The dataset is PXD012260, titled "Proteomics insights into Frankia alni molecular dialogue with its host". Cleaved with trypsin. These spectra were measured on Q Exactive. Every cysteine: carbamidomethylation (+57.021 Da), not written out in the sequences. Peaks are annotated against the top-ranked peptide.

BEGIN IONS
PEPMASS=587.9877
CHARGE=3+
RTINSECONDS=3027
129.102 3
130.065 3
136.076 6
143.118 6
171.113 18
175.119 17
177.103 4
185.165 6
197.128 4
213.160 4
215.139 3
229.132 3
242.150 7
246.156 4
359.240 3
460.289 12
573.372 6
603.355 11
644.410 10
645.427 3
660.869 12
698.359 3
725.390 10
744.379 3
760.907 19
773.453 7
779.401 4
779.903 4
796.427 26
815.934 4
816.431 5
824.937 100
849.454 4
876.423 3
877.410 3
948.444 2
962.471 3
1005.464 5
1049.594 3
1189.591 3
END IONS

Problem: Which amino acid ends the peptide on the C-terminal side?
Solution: Arginine, R.

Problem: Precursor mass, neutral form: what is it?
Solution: Applying (m/z − 1.00728) × 3 yields 1760.941 Da.

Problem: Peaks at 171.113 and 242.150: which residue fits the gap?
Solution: Taking the difference yields 71.037, in agreement with alanine (A), residue mass 71.037.

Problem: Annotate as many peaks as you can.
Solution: imm. Y 136.076; a2 143.118; b2 171.113; y1 175.119; int. LT-18 197.128; int. LT 215.139; y2-17 229.132; b3 242.150; y2 246.156; y3 359.240; y4 460.289; y5 573.372; y10(2+) 603.355; y6 644.410; y11(2+) 660.869; y12(2+) 725.390; y13(2+) 760.907; y7 773.453; y14(2+) 796.427; y15-18(2+) 815.934; y15-17(2+) 816.431; y15(2+) 824.937; b8 876.423; y9 1049.594; b11 1189.591

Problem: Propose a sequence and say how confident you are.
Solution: {"IGAAEDRYLEALTIAR": "very strong"}